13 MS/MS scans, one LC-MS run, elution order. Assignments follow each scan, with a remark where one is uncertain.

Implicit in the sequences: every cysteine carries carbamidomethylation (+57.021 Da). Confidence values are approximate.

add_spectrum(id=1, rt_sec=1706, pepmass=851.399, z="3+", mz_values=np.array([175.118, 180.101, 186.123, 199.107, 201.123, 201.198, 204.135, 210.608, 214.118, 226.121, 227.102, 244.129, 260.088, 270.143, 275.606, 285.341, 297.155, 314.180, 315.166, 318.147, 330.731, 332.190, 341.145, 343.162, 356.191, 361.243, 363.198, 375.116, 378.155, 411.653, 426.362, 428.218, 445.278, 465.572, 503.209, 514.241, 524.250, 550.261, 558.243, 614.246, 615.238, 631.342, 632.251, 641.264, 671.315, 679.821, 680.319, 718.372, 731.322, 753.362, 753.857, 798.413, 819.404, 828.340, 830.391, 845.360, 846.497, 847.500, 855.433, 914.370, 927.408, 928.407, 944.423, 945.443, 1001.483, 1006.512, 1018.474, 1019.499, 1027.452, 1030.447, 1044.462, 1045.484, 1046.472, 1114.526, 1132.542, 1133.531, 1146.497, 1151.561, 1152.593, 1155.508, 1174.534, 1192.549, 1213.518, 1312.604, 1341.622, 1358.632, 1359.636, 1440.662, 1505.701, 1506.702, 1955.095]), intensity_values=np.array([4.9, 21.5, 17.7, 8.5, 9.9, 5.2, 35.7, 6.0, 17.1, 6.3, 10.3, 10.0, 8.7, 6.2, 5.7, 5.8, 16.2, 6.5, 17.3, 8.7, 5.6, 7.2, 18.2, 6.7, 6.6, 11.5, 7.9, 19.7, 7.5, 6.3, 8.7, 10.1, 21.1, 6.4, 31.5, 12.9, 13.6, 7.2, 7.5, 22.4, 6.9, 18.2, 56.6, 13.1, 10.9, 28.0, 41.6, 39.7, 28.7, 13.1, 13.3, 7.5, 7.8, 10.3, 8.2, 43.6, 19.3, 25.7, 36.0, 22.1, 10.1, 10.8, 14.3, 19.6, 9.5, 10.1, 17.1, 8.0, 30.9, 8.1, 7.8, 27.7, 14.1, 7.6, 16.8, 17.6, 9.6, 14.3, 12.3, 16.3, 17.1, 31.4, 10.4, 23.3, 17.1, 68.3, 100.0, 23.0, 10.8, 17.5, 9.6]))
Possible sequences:
#1 SGDDKEVNVTFPENYHSADLQGK as its M+2 isotope | 99%
Peaks accounted for: 204.135 y2, 332.190 y3, 445.278 y4, 631.342 y6, 718.372 y7, 855.433 y8, 428.218 y8 2+, 1132.542 y10, 1358.632 y12, 679.821 y12 2+, 1505.701 y13, 753.362 y13 2+, 260.088 b3, 375.116 b4, 503.209 b5, 632.251 b6, 731.322 b7, 845.360 b8, 944.423 b9, 1045.484 b10, 1192.549 b11, 186.123 y2-H2O, 314.180 y3-H2O, 315.166 y3-NH3, 1001.483 y9-NH3, 1114.526 y10-H2O, 1341.622 y12-NH3, 671.315 y12-NH3 2+, 614.246 b6-H2O, 828.340 b8-NH3, 927.408 b9-NH3, 514.241 b10-H2O 2+, 1174.534 b11-H2O, 1044.462 b19-H2O 2+, 199.107 int. PE-CO, 201.123 int. VT, 214.118 int. VN, 227.102 int. PE, 244.129 int. DK, 341.145 int. PEN, 343.162 int. EVN, 641.264 int. PENYH, 680.319 y12 2+ 13C, 753.857 y13 2+ 13C, 928.407 b9-NH3 13C, 1359.636 y12 13C, 1506.702 y13 13C

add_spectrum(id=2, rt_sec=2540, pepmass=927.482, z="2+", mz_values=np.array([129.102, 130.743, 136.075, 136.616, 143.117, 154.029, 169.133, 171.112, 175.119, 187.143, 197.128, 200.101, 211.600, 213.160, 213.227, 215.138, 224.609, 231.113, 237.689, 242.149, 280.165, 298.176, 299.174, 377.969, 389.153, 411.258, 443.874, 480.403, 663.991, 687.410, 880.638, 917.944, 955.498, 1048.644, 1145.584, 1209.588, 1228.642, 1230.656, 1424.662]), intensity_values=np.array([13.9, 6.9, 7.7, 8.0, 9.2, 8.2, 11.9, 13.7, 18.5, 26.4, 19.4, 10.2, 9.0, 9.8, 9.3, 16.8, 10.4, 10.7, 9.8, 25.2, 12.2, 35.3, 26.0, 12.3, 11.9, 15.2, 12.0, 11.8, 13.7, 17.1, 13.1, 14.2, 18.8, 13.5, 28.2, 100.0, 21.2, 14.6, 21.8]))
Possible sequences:
#1 ITTISQPM(ox)YDIGAVATR as its M+1 isotope | 80%
#2 ITTISQP(ox)MYDIGAVATR as its M+1 isotope | 5%
Peaks accounted for (first sequence): 175.119 y1, 687.410 y7, 1209.588 y11, 1424.662 y13, 215.138 b2, 1145.584 y11-CH4SO, 197.128 b2-H2O, 298.176 b3-H2O, 411.258 b4-H2O, 187.143 a2, 143.117 int. IG-CO, 171.112 int. IG, 242.149 int. IGA, 136.075 imm(Y)

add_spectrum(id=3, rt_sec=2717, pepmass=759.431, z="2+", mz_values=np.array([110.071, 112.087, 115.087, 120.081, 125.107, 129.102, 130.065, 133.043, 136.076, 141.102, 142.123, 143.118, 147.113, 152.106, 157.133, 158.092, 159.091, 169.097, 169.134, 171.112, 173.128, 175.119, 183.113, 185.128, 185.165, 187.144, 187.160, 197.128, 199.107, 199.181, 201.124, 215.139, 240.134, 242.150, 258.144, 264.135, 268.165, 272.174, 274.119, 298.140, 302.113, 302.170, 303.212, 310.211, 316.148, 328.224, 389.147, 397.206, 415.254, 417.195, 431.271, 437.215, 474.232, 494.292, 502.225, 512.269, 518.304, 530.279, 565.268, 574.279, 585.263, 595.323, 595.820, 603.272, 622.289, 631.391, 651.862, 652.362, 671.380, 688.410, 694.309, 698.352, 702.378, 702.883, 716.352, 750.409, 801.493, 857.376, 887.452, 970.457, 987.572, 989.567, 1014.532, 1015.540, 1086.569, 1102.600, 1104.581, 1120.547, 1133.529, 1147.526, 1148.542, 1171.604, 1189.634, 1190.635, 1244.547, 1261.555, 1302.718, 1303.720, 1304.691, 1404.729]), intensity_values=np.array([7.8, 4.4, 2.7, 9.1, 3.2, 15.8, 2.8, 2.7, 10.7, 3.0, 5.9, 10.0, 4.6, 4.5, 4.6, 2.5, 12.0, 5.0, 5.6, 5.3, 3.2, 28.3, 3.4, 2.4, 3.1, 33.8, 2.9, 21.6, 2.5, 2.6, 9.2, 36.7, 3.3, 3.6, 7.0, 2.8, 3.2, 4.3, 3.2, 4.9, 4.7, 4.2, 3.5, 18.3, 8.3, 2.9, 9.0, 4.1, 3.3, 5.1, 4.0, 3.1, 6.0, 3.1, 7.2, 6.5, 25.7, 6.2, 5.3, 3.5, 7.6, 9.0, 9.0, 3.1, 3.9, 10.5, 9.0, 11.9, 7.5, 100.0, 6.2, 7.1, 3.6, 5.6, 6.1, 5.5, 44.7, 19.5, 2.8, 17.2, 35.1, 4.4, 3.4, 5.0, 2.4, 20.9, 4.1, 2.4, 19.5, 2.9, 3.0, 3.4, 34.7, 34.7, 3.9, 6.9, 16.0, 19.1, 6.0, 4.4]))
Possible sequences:
#1 LTLSDWIGISQKR as its M+1 isotope | 99%
Peaks accounted for: 175.119 y1, 303.212 y2, 431.271 y3, 518.304 y4, 631.391 y5, 688.410 y6, 801.493 y7, 987.572 y8, 494.292 y8 2+, 1102.600 y9, 1189.634 y10, 595.323 y10 2+, 1302.718 y11, 651.862 y11 2+, 702.378 y12 2+, 215.139 b2, 328.224 b3, 415.254 b4, 530.279 b5, 716.352 b6, 158.092 y1-NH3, 671.380 y6-NH3, 197.128 b2-H2O, 310.211 b3-H2O, 512.269 b5-H2O, 698.352 b6-H2O, 187.144 a2, 750.409 precursor-NH3 2+, 143.118 int. IG-CO, 171.112 int. IG, 173.128 int. LS-CO, 183.113 int. LS-H2O, 201.124 int. LS, 240.134 int. GIS-H2O, 258.144 int. GIS, 274.119 int. DW-CO, 298.140 int. LSD-H2O, 302.113 int. DW, 302.170 int. TLS, 316.148 int. LSD, 389.147 int. SDW, 417.195 int. TLSD, 112.087 imm(R-NH3), 159.091 imm(W), 595.820 y10 2+ 13C, 652.362 y11 2+ 13C, 702.883 y12 2+ 13C, 1190.635 y10 13C, 1303.720 y11 13C

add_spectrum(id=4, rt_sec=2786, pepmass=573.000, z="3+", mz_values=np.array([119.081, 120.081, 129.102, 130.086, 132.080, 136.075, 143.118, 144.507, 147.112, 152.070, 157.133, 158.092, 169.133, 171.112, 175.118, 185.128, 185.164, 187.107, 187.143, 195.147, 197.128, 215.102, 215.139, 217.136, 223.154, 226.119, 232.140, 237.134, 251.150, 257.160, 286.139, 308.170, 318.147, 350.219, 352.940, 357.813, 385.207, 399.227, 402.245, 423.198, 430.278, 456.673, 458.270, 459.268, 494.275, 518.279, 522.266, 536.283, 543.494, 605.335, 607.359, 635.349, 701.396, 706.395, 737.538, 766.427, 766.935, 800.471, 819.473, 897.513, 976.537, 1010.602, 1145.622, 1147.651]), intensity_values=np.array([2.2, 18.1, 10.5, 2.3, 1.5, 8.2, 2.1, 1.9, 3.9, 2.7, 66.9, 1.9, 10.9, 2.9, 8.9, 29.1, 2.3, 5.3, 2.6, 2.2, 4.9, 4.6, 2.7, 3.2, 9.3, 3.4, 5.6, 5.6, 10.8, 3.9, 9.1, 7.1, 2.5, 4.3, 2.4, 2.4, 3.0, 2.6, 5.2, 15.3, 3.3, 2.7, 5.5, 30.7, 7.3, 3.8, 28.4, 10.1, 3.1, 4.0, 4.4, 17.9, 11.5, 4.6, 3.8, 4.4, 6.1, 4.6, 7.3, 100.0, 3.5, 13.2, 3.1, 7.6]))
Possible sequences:
#1 AIVDAVHIPVELGGGIR as its M+1 isotope | 99%
Peaks accounted for: 175.118 y1, 402.245 y4, 459.268 y5, 701.396 y7, 800.471 y8, 897.513 y9, 1010.602 y10, 1147.651 y11, 766.427 y15 2+, 185.128 b2, 399.227 b4, 706.395 b7, 819.473 b8, 158.092 y1-NH3, 157.133 a2, 143.118 int. AV-CO, 169.133 int. PV-CO, 171.112 int. AV, 187.107 int. VD-CO, 197.128 int. PV, 215.102 int. VD, 223.154 int. HI-CO, 237.134 int. VH, 251.150 int. HI, 286.139 int. VDA, 308.170 int. AVH, 350.219 int. VHI, 385.207 int. VDAV, 423.198 int. DAVH, 766.935 y15 2+ 13C

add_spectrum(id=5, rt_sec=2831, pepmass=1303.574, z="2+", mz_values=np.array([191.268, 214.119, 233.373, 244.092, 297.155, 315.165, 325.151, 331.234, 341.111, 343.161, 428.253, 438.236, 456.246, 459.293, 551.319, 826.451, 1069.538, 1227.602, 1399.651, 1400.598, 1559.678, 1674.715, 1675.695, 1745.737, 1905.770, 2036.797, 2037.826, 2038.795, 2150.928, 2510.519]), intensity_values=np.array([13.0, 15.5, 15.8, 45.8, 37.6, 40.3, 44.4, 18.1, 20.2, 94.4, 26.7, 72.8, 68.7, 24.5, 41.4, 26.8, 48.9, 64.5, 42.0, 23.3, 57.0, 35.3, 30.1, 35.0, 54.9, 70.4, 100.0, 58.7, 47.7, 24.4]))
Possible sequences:
#1 EGGVIIMCADCGDGTGGEGFYQALK as its M+1 isotope | 99%
Peaks accounted for: 331.234 y3, 459.293 y4, 826.451 y7, 1069.538 y10, 1227.602 y12, 1399.651 y14, 1559.678 y15, 1674.715 y16, 1745.737 y17, 1905.770 y18, 2036.797 y19, 244.092 b3, 343.161 b4, 456.246 b5, 325.151 b4-H2O, 438.236 b5-H2O, 551.319 b6-H2O, 315.165 a4, 428.253 a5, 214.119 int. GGV

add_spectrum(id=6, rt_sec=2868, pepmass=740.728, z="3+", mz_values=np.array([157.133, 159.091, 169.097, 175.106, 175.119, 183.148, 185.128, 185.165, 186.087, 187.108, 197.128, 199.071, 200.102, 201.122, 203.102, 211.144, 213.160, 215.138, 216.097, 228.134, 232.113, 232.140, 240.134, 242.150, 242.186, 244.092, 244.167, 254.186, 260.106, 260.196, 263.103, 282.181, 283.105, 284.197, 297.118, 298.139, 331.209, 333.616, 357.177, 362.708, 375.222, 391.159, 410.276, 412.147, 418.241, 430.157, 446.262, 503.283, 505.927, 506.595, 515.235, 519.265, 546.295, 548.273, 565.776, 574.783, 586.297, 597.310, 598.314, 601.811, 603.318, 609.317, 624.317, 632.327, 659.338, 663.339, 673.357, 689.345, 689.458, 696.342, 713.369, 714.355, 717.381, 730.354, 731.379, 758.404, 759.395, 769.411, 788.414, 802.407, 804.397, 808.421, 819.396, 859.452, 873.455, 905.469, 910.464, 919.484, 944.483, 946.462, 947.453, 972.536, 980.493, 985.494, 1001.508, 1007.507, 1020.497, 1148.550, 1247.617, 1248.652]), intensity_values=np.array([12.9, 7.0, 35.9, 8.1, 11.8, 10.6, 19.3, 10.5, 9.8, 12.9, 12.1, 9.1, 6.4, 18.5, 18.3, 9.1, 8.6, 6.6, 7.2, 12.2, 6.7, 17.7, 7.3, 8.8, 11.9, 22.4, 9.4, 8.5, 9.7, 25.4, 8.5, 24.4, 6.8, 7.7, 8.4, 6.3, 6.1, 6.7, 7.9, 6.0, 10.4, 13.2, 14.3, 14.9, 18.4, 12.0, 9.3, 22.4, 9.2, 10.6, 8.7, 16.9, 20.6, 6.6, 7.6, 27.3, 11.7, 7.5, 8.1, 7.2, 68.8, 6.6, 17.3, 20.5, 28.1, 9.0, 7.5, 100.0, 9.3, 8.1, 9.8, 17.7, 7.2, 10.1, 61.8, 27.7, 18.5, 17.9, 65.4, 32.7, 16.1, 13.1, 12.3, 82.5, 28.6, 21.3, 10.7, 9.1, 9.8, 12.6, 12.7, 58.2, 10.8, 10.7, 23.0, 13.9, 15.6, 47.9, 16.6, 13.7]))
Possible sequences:
#1 TTNDKVVFDQVLAVGEGADLK as its M+1 isotope | 99%
Peaks accounted for: 260.196 y2, 375.222 y3, 446.262 y4, 503.283 y5, 632.327 y6, 689.345 y7, 788.414 y8, 859.452 y9, 972.536 y10, 731.379 y14 2+, 203.102 b2, 659.338 b6, 758.404 b7, 905.469 b8, 1020.497 b9, 1148.550 b10, 574.783 b10 2+, 1247.617 b11, 624.317 b11 2+, 980.493 b19 2+, 242.186 y2-H2O, 565.776 b10-H2O 2+, 175.106 a2, 157.133 int. LA-CO, 185.128 int. LA, 185.165 int. VL-CO, 213.160 int. VL, 216.097 int. TN, 228.134 int. QV, 244.092 int. DQ, 263.103 int. FD, 284.197 int. VLA, 357.177 int. AVGE, 391.159 int. FDQ

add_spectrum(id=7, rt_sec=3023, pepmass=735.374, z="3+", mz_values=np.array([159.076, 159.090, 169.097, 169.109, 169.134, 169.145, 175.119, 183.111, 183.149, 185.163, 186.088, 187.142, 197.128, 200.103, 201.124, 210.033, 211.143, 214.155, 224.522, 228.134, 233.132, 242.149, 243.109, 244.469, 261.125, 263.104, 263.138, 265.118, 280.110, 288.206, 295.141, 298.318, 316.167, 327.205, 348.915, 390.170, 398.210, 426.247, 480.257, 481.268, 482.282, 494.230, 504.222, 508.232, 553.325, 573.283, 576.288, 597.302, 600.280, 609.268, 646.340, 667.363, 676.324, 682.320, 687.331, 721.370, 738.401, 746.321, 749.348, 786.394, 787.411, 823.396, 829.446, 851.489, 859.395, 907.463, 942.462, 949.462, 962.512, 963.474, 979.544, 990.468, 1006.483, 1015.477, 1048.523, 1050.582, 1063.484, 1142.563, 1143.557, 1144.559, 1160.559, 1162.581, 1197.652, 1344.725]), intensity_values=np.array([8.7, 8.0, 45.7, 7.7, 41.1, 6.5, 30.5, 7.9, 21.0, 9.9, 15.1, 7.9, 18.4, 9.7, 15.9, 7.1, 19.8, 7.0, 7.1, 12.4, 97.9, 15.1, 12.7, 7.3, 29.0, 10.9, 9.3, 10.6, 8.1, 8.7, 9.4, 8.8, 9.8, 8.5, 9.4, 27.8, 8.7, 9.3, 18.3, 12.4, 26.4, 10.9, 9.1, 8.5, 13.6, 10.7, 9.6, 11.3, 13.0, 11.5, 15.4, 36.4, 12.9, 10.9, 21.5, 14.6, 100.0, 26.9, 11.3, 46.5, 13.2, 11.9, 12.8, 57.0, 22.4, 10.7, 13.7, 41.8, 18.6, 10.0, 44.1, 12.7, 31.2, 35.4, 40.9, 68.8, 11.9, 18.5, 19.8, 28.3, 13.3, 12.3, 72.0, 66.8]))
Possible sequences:
#1 M(ox)IEGGQNIFFAQLANAGHIR as its M+1 isotope | 99%
Peaks accounted for: 175.119 y1, 288.206 y2, 482.282 y4, 553.325 y5, 667.363 y6, 738.401 y7, 851.489 y8, 426.247 y8 2+, 979.544 y9, 1050.582 y10, 1197.652 y11, 1344.725 y12, 907.463 y17 2+, 261.125 b2, 390.170 b3, 504.222 b5, 746.321 b7, 859.395 b8, 1006.483 b9, 721.370 y7-NH3, 962.512 y9-NH3, 963.474 y18-NH3 2+, 197.128 b2-CH4SO, 682.320 b7-CH4SO, 949.462 b18-H2O 2+, 233.132 a2, 186.088 int. GQ, 200.103 int. AQ, 214.155 int. QL-CO, 228.134 int. NI, 242.149 int. QL, 243.109 int. QN

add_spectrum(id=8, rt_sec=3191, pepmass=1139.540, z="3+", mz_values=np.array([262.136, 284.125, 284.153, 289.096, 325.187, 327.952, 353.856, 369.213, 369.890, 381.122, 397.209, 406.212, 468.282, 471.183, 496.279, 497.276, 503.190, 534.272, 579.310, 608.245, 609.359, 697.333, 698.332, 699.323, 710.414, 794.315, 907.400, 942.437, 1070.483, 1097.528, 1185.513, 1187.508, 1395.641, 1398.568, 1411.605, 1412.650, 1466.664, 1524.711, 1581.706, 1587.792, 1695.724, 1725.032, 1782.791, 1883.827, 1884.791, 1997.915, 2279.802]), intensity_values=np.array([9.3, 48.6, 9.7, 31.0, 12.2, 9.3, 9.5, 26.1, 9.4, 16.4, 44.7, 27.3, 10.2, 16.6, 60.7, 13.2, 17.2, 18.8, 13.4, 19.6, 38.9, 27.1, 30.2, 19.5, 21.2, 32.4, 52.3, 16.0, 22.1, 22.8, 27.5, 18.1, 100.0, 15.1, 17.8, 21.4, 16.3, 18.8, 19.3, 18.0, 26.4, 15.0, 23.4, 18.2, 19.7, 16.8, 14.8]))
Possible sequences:
#1 GYCQVDAIP(ox)ADIVITSNGGAPLDQNMYQCVK as its M+3 isotope | 90%
Peaks accounted for: 406.212 y3, 534.272 y4, 697.333 y5, 1070.483 y8, 1185.513 y9, 1395.641 y11, 698.332 y11 2+, 1466.664 y12, 381.122 b3, 608.245 b5, 794.315 b7, 907.400 b8, 369.213 int. AIP(ox)A, 397.209 int. APLD, 503.190 int. CQVD

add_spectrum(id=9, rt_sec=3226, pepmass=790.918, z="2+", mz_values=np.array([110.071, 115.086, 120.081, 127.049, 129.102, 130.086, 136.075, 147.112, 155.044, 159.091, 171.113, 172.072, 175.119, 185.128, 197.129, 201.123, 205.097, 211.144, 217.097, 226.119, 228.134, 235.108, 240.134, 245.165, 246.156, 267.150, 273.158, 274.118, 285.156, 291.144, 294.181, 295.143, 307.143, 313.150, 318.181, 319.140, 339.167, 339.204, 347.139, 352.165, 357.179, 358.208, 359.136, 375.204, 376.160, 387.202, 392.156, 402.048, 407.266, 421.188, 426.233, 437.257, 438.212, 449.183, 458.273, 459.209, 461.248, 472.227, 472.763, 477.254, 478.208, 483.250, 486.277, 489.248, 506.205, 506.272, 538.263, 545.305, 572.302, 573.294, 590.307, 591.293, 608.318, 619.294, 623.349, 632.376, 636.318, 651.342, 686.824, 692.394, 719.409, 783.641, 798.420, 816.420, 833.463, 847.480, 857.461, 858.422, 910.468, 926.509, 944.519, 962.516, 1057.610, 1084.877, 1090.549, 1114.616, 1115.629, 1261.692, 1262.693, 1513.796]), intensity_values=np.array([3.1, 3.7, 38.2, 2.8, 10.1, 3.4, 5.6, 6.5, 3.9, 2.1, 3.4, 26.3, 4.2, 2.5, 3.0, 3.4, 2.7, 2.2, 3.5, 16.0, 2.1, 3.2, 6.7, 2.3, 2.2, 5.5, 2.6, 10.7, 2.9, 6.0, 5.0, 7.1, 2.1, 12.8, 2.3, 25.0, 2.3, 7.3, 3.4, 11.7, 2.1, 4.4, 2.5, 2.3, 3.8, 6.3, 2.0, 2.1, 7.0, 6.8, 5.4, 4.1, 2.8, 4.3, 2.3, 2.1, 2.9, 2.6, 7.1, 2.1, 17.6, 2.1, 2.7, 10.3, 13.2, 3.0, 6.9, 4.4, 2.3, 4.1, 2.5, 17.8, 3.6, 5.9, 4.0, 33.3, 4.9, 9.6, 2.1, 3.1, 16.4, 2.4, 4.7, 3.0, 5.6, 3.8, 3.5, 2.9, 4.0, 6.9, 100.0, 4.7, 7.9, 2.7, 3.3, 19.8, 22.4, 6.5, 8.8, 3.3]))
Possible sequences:
#1 GNFFGLPQSPQLFK as its M+1 isotope | 99%
Peaks accounted for: 147.112 y1, 294.181 y2, 407.266 y3, 632.376 y5, 719.409 y6, 944.519 y8, 472.763 y8 2+, 1057.610 y9, 1114.616 y10, 1261.692 y11, 172.072 b2, 319.140 b3, 636.318 b6, 129.102 y1-H2O, 130.086 y1-NH3, 926.509 y8-H2O, 155.044 b2-NH3, 449.183 b4-NH3, 506.205 b5-NH3, 619.294 b6-NH3, 291.144 a3, 608.318 a6, 171.113 int. GL, 205.097 int. FG, 211.144 int. LP, 226.119 int. PQ, 267.150 int. FF-CO, 295.143 int. FF, 313.150 int. PQS, 318.181 int. FGL, 339.204 int. LPQ, 352.165 int. FFG, 426.233 int. LPQS, 538.263 int. PQSPQ, 651.342 int. PQSPQL, 120.081 imm(F), 1115.629 y10 13C, 1262.693 y11 13C

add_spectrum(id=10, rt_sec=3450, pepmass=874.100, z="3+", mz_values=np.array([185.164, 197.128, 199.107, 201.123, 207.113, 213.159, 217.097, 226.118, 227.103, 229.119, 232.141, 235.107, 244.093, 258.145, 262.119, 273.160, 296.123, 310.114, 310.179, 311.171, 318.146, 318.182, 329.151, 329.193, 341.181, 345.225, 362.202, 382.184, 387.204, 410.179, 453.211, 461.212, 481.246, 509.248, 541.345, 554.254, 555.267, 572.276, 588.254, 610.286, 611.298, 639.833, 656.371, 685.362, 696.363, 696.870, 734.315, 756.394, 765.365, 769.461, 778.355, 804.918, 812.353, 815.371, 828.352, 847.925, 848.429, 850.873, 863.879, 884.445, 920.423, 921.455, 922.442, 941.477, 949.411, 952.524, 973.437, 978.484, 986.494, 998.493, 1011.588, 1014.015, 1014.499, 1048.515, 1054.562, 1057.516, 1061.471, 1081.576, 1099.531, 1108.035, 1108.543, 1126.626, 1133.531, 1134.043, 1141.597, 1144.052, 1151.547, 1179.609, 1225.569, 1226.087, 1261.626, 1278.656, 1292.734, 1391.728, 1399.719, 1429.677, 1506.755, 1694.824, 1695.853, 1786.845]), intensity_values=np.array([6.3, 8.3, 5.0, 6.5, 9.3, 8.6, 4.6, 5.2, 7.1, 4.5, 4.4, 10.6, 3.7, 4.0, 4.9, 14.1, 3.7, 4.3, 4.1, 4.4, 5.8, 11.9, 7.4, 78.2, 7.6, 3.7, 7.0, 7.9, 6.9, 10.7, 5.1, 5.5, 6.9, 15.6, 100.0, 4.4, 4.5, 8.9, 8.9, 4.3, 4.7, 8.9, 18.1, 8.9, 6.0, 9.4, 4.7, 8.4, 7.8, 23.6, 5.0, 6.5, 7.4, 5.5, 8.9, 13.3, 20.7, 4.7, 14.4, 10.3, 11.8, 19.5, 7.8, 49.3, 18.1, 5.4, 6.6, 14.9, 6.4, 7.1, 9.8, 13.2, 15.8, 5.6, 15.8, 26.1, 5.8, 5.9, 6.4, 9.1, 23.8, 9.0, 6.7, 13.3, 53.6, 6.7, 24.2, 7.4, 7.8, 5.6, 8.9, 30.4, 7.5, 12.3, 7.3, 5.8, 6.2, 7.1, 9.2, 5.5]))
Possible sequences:
#1 GLFSTSANFSTDLHSIGQAIQDGPR as its M+1 isotope | 99%
Peaks accounted for: 329.193 y3, 572.276 y5, 685.362 y6, 756.394 y7, 884.445 y8, 941.477 y9, 1054.562 y10, 1141.597 y11, 1278.656 y12, 639.833 y12 2+, 1391.728 y13, 696.363 y13 2+, 1506.755 y14, 1694.824 y16, 847.925 y16 2+, 921.455 y17 2+, 978.484 y18 2+, 1014.015 y19 2+, 1057.516 y20 2+, 1108.035 y21 2+, 1151.547 y22 2+, 318.182 b3, 1261.626 y12-NH3, 1048.515 y20-H2O 2+, 1099.531 y21-NH3 2+, 387.204 b4-H2O, 201.123 int. SI, 207.113 int. FS-CO, 217.097 int. FS-H2O, 229.119 int. DL, 235.107 int. FS, 244.093 int. QD, 258.145 int. SIG, 262.119 int. NF, 453.211 int. DLHS, 696.870 y13 2+ 13C, 848.429 y16 2+ 13C, 1108.543 y21 2+ 13C

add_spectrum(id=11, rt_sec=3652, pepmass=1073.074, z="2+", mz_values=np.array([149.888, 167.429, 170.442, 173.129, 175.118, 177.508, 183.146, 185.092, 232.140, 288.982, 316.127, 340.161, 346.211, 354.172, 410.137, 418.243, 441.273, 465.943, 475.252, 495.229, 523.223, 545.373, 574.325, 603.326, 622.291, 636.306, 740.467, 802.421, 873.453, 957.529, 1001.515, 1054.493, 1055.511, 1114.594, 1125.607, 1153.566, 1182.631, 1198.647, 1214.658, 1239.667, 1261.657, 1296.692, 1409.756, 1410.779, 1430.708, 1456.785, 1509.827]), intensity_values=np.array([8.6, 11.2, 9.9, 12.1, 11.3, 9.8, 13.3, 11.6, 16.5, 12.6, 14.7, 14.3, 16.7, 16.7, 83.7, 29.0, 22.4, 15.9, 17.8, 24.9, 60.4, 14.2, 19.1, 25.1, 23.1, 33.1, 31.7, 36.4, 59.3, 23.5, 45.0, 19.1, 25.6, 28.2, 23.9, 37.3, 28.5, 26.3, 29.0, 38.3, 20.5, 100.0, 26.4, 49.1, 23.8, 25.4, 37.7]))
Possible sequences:
#1 MYDIIVIGGGPAGLAAAVEAQK as its M+1 isotope | 99%
Peaks accounted for: 346.211 y3, 475.252 y4, 574.325 y5, 957.529 y10, 1125.607 y12, 1182.631 y13, 1239.667 y14, 1296.692 y15, 1409.756 y16, 410.137 b3, 523.223 b4, 636.306 b5, 1001.515 b10-H2O, 495.229 a4, 441.273 int. DIIV

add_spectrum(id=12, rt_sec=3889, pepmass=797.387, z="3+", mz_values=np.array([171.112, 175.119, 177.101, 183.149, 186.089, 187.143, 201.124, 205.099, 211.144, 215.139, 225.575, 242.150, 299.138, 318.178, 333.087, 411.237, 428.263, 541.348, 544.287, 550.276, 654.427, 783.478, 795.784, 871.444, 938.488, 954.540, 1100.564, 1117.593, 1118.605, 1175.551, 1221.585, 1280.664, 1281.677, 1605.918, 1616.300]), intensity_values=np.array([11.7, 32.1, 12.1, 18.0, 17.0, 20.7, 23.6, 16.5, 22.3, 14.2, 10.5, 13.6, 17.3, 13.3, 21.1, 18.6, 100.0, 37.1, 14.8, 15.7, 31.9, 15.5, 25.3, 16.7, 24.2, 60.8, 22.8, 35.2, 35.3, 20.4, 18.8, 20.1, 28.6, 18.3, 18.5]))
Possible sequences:
#1 GFICDMDGVIYYGNELLPGVR as its M+2 isotope | 99%
Peaks accounted for: 175.119 y1, 428.263 y4, 541.348 y5, 654.427 y6, 783.478 y7, 954.540 y9, 1117.593 y10, 1280.664 y11, 205.099 b2, 318.178 b3, 411.237 y4-NH3, 1100.564 y10-NH3, 177.101 a2, 183.149 int. LP-CO, 211.144 int. LP, 1118.605 y10 13C, 1281.677 y11 13C

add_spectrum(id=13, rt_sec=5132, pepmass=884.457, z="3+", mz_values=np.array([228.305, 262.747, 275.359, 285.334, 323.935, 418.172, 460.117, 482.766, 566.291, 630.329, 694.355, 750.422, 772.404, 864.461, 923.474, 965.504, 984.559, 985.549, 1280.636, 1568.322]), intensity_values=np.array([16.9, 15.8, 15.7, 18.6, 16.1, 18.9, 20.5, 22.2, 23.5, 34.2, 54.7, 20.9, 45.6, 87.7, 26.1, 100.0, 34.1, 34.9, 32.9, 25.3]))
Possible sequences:
#1 AGAAM(ox)VIAALVAEGESEVTGLQYIDR as its M+1 isotope | 90%
Peaks accounted for: 566.291 y4, 694.355 y5, 864.461 y7, 965.504 y8, 1280.636 y11, 418.172 b5, 630.329 b7, 772.404 b9, 984.559 b11

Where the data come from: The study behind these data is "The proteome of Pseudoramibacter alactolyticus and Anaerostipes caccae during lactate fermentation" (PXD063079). The study covers Anaerostipes caccae and Pseudoramibacter alactolyticus. Proteomics of the chain-elongating bacteria Pseudoramibacter alactolyticus and Anaerostipes caccae grown on lactate with added acetate. For P. alactolyticus, the effect of leaving out acetate on the soluble proteome was also tested by comparing cultures grown on lactate with and without acetate. Protease for the digest: trypsin. Fragmentation by HCD; spectra measured on Q Exactive.